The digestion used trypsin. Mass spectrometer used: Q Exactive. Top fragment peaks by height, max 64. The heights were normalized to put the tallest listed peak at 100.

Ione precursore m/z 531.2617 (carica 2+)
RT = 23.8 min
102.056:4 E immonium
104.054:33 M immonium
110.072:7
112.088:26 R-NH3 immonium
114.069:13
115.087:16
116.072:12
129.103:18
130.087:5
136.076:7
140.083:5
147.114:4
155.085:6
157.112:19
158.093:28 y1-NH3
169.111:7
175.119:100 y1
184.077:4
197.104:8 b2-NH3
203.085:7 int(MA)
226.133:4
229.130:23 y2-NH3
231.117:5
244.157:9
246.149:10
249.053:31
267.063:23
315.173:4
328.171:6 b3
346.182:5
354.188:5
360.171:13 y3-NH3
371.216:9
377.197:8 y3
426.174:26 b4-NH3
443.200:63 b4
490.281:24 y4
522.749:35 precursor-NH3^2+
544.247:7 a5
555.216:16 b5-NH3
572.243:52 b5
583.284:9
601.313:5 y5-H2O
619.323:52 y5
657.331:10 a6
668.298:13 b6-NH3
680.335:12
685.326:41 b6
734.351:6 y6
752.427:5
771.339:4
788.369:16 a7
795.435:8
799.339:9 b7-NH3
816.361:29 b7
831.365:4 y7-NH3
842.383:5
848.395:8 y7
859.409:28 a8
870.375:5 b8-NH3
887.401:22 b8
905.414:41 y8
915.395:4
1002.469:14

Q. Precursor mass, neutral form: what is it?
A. That works out to 1060.509 Da: (m/z − 1.00728) × 2.

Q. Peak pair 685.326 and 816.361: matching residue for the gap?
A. It works out to 131.035, which fits methionine (M) (residue mass 131.040).

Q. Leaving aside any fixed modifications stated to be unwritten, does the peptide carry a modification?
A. No, nothing to report.

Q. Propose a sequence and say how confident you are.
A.
  RGNDEIMAR	99%

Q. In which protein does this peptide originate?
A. Aconitate hydratase, cytoplasmic (O04916), residues 435 to 443; the same sequence is also encoded elsewhere (other genes: 4).

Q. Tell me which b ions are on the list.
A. b3, b4, b5, b6, b7 and b8.

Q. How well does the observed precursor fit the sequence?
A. By calculation the m/z is 531.2615, which means an error of +0.4 ppm.